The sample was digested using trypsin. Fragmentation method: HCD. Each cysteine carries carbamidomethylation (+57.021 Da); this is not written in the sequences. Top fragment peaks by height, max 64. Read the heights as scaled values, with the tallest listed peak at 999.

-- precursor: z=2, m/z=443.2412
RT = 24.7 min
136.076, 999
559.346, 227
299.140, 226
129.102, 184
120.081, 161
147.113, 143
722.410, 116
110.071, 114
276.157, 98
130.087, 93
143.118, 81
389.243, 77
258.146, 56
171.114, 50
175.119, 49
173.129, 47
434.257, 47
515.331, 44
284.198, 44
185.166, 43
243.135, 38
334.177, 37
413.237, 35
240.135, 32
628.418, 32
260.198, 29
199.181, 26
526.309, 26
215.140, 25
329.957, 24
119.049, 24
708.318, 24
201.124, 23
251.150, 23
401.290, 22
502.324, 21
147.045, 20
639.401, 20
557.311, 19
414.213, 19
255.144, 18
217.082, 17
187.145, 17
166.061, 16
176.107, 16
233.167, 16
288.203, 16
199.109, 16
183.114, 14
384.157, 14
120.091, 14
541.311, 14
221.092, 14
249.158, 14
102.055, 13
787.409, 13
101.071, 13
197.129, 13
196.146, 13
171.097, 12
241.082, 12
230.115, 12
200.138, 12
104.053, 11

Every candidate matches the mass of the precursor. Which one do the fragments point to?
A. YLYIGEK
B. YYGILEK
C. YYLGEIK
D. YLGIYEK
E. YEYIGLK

Answer: B
b and y ions matched in the spectrum: 3 for A, 7 for B, 5 for C, 4 for D and 3 for E.

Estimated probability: 99%
Peak annotations:
| m/z | ion |
|---|---|
| 147.113 | y1 |
| 276.157 | y2 |
| 389.243 | y3 |
| 502.324 | y4 |
| 559.346 | y5 |
| 722.410 | y6 |
| 384.157 | b3 |
| 129.102 | y1-H2O |
| 130.087 | y1-NH3 |
| 258.146 | y2-H2O |
| 299.140 | a2 |
| 143.118 | int(GI-CO) |
| 171.114 | int(GI) |
| 215.140 | int(LE-CO) |
| 221.092 | int(YG) |
| 243.135 | int(LE) |
| 284.198 | int(GIL) |
| 334.177 | int(YGI) |
| 102.055 | Imm-E |
| 136.076 | Imm-Y |